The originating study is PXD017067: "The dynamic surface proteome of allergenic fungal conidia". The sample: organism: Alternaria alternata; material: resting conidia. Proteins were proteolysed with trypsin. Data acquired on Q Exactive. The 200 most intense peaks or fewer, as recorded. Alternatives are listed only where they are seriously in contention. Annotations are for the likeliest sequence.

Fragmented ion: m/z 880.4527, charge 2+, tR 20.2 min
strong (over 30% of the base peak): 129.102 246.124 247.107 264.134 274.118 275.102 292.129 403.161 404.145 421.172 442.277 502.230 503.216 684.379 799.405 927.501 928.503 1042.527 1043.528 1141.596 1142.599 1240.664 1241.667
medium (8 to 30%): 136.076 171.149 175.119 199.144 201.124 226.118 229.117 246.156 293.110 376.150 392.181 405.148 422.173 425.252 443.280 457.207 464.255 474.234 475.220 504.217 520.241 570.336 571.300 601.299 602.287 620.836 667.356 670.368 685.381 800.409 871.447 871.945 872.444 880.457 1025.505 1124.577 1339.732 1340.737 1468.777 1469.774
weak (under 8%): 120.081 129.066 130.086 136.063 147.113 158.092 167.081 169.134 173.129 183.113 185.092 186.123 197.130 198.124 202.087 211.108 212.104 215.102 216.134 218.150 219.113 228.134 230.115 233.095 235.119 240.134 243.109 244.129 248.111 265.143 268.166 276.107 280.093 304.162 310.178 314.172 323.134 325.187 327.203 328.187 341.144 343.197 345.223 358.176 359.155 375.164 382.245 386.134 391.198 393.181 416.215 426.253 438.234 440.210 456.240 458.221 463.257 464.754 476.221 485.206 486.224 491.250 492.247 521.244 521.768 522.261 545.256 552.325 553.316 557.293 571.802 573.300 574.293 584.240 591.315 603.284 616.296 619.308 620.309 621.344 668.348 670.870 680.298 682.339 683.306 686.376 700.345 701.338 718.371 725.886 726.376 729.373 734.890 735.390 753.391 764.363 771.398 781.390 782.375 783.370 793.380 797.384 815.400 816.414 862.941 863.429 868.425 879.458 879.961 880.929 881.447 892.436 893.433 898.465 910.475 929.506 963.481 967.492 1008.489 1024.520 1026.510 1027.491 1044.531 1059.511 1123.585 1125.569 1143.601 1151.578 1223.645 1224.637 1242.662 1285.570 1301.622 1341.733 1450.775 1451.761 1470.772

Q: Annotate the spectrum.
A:
175.119 → y1
246.156 → y2
345.223 → y3
442.277 → y4
570.336 → y5
684.379 → y6
799.405 → y7
927.501 → y8
464.255 → y8++
1042.527 → y9
521.768 → y9++
1141.596 → y10
571.300 → y10++
1240.664 → y11
620.836 → y11++
1339.732 → y12
670.368 → y12++
1468.777 → y13
734.890 → y13++
292.129 → b2
421.172 → b3
520.241 → b4
619.308 → b5
718.371 → b6
158.092 → y1-NH3
425.252 → y4-NH3
667.356 → y6-NH3
781.390 → y7-H2O
782.375 → y7-NH3
391.198 → y7-H2O++
910.475 → y8-NH3
1024.520 → y9-H2O
1025.505 → y9-NH3
1123.585 → y10-H2O
1124.577 → y10-NH3
1223.645 → y11-NH3
1450.775 → y13-H2O
1451.761 → y13-NH3
725.886 → y13-H2O++
726.376 → y13-NH3++
274.118 → b2-H2O
275.102 → b2-NH3
403.161 → b3-H2O
404.145 → b3-NH3
502.230 → b4-H2O
503.216 → b4-NH3
601.299 → b5-H2O
602.287 → b5-NH3
815.400 → b7-H2O
264.134 → a2
492.247 → a4
591.315 → a5
871.447 → p-H2O++
880.457 → p++
169.134 → PV-CO internal
171.149 → VV-CO internal
197.130 → PV internal
198.124 → QP-CO internal
199.144 → VV internal
201.124 → EV-CO internal
211.108 → EV-H2O internal
215.102 → VD internal
216.134 → DK-CO internal
226.118 → QP internal
229.117 → EV internal
243.109 → NQ internal
244.129 → DK internal
268.166 → PVA internal
310.178 → EVV-H2O internal
314.172 → VVD internal
325.187 → QPV internal
328.187 → EVV internal
343.197 → VDK internal
359.155 → DKD internal
392.181 → YEV internal
458.221 → VDKD internal
491.250 → YEVV internal
136.076 → imm Y
276.107 → b2-NH3 iso1
393.181 → YEV internal iso1
405.148 → b3-NH3 iso1
422.173 → b3 iso1
426.253 → y4-NH3 iso1
443.280 → y4 iso1
464.754 → y8++ iso1
504.217 → b4-NH3 iso1
521.244 → b4 iso1
571.802 → y10++ iso1
620.309 → b5 iso1
670.870 → y12++ iso1
685.381 → y6 iso1
735.390 → y13++ iso1
800.409 → y7 iso1
871.945 → p-H2O++ iso1
872.444 → p-H2O++ iso2
928.503 → y8 iso1
929.506 → y8 iso2
1026.510 → y9-NH3 iso1
1043.528 → y9 iso1
1044.531 → y9 iso2
1142.599 → y10 iso1
1143.601 → y10 iso2
1241.667 → y11 iso1
1242.662 → y11 iso2
1340.737 → y12 iso1
1341.733 → y12 iso2
1469.774 → y13 iso1
1470.772 → y13 iso2

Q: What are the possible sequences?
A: QYEVVVDKDNQPVAR (99%)

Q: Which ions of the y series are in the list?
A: y1, y2, y3, y4, y5, y6, y7, y8, y9, y10, y11, y12 and y13.

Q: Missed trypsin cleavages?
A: The chain stayed uncut after K8, which makes 1.

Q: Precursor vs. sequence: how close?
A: Using the theoretical m/z of 880.4523, one obtains an error of +0.4 ppm.

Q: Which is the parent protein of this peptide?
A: PHD-type domain-containing protein (CC77DRAFT_1033834, A0A177DDF2, Alternaria alternata), residues 556 to 570 (shared; other genes: 1).